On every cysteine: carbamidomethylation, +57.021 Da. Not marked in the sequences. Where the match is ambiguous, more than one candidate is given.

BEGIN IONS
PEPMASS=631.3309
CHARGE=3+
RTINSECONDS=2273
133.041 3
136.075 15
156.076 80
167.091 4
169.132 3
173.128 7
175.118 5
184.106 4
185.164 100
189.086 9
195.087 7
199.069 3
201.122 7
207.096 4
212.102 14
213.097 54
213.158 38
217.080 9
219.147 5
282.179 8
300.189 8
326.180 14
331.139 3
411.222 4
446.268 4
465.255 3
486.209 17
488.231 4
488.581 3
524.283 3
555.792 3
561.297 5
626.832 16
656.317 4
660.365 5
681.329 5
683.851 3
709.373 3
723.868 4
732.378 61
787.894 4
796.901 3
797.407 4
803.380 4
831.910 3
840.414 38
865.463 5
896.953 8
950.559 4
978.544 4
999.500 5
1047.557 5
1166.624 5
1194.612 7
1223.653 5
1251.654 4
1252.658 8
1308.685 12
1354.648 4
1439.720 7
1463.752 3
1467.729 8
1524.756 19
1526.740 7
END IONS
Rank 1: VLSEPNPRPVFGICLGH (99%)
Error: -3.5 ppm
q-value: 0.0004
Specificity: one end was not made by the enzyme
Peak labels: 133.041 -> immonium C(cam) | 156.076 -> y1 | 173.128 -> int(LS-CO) | 184.106 -> int(PN-CO) | 185.164 -> a2 | 189.086 -> int(SE-CO) | 195.087 -> y2-H2O | 199.069 -> int(SE-H2O) | 201.122 -> int(LS) | 212.102 -> int(PN) | 213.097 -> y2 | 213.158 -> b2 | 217.080 -> int(SE) | 282.179 -> b3-H2O | 300.189 -> b3 | 326.180 -> y3 | 331.139 -> int(GIC) | 411.222 -> b4-H2O | 465.255 -> int(PNPR) | 486.209 -> y4 | 626.832 -> y11++ | 656.317 -> y6 | 683.851 -> y12++ | 723.868 -> y13-NH3++ | 732.378 -> y13++ | 787.894 -> y14-H2O++ | 796.901 -> y14++ | 797.407 -> y14++ isotope | 803.380 -> y7 | 840.414 -> y15++ | 896.953 -> y16++ | 999.500 -> y9 | 1252.658 -> y11 | 1463.752 -> y13

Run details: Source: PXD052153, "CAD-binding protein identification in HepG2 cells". In terms of species, the sample is from Homo sapiens. The sample: strain: HepG2; material: cell lysate; genotype: stable expression of FLAG-tagged CAD; treatment: pull-down with bait FLAG-CAD; extract: anti-FLAG M2 affinity purification, on-bead tryptic digest. Proteolytic enzyme: trypsin. The instrument was Q Exactive, and the fragmentation method was HCD.